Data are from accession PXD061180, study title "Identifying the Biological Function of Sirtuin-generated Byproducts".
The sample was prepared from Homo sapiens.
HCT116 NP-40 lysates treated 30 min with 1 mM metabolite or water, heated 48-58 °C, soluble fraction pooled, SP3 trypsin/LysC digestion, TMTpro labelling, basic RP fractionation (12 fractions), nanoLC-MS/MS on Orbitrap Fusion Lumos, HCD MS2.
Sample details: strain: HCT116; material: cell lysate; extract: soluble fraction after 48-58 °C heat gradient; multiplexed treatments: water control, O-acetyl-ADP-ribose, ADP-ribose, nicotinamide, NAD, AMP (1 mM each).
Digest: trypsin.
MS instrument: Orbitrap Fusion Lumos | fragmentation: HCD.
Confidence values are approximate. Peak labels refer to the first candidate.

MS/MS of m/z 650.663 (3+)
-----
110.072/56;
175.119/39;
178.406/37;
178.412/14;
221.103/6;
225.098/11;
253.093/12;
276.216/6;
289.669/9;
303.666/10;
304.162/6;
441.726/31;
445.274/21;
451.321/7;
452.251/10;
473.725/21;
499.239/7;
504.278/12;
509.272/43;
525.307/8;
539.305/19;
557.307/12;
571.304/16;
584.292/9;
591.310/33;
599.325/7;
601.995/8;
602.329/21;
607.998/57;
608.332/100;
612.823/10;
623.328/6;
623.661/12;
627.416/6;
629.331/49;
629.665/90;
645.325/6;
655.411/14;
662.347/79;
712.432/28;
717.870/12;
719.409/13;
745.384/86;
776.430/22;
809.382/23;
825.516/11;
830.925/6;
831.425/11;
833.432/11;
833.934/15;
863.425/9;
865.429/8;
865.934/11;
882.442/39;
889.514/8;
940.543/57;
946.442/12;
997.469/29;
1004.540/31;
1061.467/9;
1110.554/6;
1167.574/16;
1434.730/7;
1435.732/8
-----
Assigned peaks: y1 175.119, y2 304.162, y4 504.278, y5 591.310, y6 662.347, y7 809.382, y8 946.442, y8^2 473.725, y9 1061.467, b1 452.251, b2 509.272, b4 719.409, b5 776.430, b6 889.514, b7 1004.540, b8^2 571.304, y6-NH3 645.325, y7-CH4SO 745.384, y8-CH4SO 882.442, y8-CH4SO^2 441.726, y9-CH4SO 997.469, y10-CH4SO 1110.554, y11-CH4SO 1167.574, y14-CH4SO 1434.730, b2-CH4SO 445.274, b4-CH4SO 655.411, b5-CH4SO 712.432, b6-CH4SO 825.516, b7-CH4SO 940.543, prec-CH4SO^3 629.331, imm H 110.072, prec-CH4SO^3+i 629.665, y14-CH4SO+i 1435.732
Plausible peptides:
* [TMTpro]-M[Oxidation]GPLGLDHM[Oxidation]ASSIER | 99%
Elemental formula: C75[13C]7H137N21[15N]2O27S2 | Explained intensity: 66% | Protein match: Heterogeneous nuclear ribonucleoprotein M (HNRNPM, P52272) | Residues: 457-471 | Taxon: Homo sapiens | Measured neutral mass: 1948.967 Da | Order not shown by the fragments: P3-L4, S12-I13